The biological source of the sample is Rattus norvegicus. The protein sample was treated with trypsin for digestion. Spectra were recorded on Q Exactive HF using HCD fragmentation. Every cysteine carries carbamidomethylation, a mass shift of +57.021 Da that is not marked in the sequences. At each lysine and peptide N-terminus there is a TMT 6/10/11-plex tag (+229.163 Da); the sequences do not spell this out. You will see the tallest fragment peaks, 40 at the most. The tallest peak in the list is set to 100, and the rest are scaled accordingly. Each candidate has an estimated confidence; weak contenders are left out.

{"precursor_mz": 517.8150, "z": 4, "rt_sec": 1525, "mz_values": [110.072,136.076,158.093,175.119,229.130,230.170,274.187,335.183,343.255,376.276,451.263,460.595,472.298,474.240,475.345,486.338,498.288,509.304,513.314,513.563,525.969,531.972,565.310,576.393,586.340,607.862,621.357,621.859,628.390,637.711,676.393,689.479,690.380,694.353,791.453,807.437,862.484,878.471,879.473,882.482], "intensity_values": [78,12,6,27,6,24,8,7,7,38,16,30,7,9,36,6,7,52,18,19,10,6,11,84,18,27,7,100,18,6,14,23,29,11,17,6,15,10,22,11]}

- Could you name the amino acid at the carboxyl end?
  K (lysine).

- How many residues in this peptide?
  13 residues in total.

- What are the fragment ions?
    376.276 y1
  475.345 y2
  576.393 y3
  689.479 y4
  474.240 b2
  509.304 b5 2+
  586.340 b7 2+
  621.859 b8 2+
  460.595 b9 3+
  498.288 b10 3+
  531.972 b11 3+
  513.314 p-H2O 4+
  513.563 p-NH3 4+
  451.263 int HLTV
  110.072 imm. H
  230.170 intact tag

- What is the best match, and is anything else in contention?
  EDSVKPGAHLTVK 99%

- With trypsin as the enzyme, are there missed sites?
  Count: 0.

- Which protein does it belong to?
  Heterogeneous nuclear ribonucleoprotein A3 (Hnrnpa3, Q6URK4), residues 114 to 126 (not unique: other genes encoding it, 5).

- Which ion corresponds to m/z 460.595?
  Ion b9 3+ is the peak at m/z 460.595: the first 9 residues (EDSVKPGAH), charge 3+.

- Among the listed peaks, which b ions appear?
  b2, b5, b7, b8, b9, b10 and b11.